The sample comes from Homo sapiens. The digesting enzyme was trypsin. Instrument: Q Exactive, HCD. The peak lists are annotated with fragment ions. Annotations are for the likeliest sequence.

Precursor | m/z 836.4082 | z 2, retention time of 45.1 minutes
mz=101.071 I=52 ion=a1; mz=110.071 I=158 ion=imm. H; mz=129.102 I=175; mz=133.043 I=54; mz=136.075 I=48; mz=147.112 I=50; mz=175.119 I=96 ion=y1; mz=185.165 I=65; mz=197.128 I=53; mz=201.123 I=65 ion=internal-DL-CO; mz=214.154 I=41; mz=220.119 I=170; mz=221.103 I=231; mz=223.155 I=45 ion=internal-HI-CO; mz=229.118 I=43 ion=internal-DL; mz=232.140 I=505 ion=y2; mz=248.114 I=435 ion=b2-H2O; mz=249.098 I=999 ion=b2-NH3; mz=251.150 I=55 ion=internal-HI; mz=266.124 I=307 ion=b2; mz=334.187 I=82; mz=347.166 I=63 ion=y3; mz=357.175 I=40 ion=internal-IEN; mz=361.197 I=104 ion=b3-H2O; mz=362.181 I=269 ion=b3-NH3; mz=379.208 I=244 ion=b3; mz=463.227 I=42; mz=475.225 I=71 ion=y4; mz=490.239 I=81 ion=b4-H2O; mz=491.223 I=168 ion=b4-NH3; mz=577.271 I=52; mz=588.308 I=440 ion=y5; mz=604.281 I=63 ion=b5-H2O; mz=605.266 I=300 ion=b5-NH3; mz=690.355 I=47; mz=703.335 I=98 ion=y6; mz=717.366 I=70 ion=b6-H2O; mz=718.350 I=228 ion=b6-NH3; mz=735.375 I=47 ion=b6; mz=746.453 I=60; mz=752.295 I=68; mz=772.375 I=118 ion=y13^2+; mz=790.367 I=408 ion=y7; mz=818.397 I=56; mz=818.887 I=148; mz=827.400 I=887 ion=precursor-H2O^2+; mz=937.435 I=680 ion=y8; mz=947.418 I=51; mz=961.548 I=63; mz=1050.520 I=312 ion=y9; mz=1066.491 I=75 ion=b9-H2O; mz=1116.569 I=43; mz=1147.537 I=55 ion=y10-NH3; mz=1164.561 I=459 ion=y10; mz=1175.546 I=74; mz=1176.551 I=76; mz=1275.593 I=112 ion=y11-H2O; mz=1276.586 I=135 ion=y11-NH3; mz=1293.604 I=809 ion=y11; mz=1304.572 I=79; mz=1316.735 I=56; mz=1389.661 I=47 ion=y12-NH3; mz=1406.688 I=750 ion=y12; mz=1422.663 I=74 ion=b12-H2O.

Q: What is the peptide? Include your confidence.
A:
- QHIENLFSDLQDGR [high, 99%]

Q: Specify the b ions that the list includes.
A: b2, b3 and b6.

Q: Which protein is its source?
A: Dystrophin (DMD, P11532), residues 35 to 48.

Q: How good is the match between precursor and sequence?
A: Computed m/z 836.4079, giving +0.4 ppm error.